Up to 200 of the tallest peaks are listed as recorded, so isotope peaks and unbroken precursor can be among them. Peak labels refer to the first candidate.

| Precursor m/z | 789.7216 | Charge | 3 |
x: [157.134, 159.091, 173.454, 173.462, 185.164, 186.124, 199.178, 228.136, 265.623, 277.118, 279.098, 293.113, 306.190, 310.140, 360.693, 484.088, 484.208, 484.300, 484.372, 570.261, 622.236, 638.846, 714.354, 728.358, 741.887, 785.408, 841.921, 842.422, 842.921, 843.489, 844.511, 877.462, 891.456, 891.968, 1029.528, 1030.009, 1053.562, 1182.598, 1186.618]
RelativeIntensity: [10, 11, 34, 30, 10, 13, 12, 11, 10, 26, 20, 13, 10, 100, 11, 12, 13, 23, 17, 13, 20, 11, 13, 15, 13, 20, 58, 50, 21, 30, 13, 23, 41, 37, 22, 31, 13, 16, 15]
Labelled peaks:
ion	m/z
y2+ +YQ	310.140
b8+	1053.562
b9+ +E	1182.598
b11++ +SW	728.358
b13++ +IN	841.921
b14++ +V	891.456
y2-NH3+	293.113
immonium W	159.091
b13++ M+1	842.422
b13++ M+2	842.921
Top candidate: RPEEK(+58.01)ELLESWINVFEYQ (0.30)
Precursor neutral mass: 2366.143 Da

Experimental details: Recorded for this sample: material: cell lysate; treatment: vehicle (DMSO); time: 4 h. Protease for the digest: trypsin. The peptides were measured on Orbitrap Fusion.